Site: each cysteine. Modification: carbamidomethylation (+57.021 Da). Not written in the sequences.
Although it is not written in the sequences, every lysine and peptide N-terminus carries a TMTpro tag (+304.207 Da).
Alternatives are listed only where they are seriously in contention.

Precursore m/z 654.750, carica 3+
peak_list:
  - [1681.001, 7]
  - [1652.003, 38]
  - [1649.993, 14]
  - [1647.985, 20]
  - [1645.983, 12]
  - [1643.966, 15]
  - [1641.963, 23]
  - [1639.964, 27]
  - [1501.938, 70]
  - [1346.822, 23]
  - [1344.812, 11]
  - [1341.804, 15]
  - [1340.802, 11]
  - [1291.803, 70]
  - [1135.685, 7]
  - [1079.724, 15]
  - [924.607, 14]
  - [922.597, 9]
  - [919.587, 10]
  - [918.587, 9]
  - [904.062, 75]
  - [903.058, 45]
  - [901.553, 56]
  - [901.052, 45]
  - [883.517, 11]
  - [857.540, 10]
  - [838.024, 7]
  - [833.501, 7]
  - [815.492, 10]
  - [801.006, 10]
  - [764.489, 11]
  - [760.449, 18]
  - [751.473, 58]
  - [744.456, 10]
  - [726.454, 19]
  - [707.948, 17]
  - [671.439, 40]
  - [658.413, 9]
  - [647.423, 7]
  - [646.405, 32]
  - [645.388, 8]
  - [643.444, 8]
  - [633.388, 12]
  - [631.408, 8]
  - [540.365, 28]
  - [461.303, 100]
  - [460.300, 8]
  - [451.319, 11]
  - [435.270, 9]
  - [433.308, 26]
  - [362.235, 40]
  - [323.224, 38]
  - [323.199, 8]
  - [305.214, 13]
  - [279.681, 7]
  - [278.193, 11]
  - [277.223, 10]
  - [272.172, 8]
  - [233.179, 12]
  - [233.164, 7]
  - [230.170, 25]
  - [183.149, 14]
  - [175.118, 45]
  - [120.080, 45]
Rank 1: GVPIPN[Deamidated]KVIFIR, probability 99%
Calculated mass: 1961.2323 Da
Bonds covered: 9 of 11
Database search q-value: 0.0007
Protein match: Alpha-2-macroglobulin (A2M, P01023)
Order not shown by the fragments: P3-I4, P5-N6
Peak annotations: 175.118 y1, 435.270 y3, 647.423 y5, 1079.724 y6, 540.365 y6++, 1291.803 y8, 646.405 y8++, 1501.938 y10, 751.473 y10++, 801.006 y11++, 362.235 b1, 461.303 b2, 671.439 b4, 883.517 b6, 658.413 b7++, 707.948 b8++, 764.489 b9++, 838.024 b10++, 433.308 a2, 643.444 a4, 645.388 int(PN[Deamidated]K), 744.456 int(PN[Deamidated]KV), 857.540 int(PN[Deamidated]KVI), 120.080 imm. F, 305.214 intact tag

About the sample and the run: Species of origin: Homo sapiens. Digestion of the proteins employed trypsin. Acquired on Orbitrap Exploris 480 with HCD.